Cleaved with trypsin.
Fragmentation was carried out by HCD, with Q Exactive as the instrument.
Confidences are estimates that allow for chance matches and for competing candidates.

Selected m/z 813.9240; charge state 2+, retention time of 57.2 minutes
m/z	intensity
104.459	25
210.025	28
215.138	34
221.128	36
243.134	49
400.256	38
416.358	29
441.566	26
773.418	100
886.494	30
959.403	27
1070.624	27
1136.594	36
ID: IETFSYLPFEGPVK, strong, 90%
Mass error: -0.4 ppm
Share of listed intensity explained: 59%
Precursor neutral mass: 1625.833 Da
Interpreted peaks:
a2: 215.138
b2: 243.134
y4: 400.256
y7: 773.418
y8: 886.494
y10: 1136.594